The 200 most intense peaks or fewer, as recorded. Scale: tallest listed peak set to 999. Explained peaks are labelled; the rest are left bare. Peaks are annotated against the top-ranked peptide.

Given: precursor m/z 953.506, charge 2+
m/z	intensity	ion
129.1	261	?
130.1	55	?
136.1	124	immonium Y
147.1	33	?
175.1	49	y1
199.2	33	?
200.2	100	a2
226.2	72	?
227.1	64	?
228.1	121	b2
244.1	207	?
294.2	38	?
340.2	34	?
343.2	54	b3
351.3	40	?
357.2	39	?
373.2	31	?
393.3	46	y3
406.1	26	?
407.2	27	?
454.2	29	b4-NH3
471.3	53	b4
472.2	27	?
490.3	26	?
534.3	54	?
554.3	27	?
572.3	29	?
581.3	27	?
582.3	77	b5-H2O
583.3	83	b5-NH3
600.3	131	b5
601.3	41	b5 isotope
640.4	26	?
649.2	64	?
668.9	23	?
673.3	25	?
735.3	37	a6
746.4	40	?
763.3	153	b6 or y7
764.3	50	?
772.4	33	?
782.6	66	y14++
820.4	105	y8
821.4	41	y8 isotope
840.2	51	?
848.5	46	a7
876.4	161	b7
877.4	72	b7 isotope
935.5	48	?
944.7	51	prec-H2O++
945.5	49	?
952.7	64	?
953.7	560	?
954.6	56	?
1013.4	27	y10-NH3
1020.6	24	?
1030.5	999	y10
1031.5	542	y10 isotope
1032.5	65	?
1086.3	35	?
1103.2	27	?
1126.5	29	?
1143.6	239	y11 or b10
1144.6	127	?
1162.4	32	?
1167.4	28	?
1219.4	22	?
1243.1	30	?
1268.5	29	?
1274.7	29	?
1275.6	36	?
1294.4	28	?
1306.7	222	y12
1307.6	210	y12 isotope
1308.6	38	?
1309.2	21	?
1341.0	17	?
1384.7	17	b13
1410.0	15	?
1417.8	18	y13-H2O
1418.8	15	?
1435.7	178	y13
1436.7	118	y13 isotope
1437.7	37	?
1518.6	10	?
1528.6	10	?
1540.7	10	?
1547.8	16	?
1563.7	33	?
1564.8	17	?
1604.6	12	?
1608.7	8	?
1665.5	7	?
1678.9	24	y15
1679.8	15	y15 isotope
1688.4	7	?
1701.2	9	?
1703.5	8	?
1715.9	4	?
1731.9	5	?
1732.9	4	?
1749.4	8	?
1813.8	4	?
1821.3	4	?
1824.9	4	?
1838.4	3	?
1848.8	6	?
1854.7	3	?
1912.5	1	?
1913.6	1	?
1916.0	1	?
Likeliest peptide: NLDKEYLPIGGLAEFAR - 0.99
Chemical formula: C87H136N22O26
Calculated mass: 1904.9996 Da
Explained intensity: 58%
Bond coverage: 9 of 16
Order taken from the database: N1-L2, Y6-L7, P8-I9, G10-A13, F15-A16

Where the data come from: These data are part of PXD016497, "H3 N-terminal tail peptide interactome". The analysed material came from Xenopus laevis. Sample conditions: material: egg extract; extract: biotinylated H3.3 N-terminal tail peptide pull-down, streptavidin beads. For digestion, trypsin was used. Note that the data were acquired on Orbitrap Fusion with HCD fragmentation. Low-resolution MS/MS; allow 0.5 m/z on fragment masses.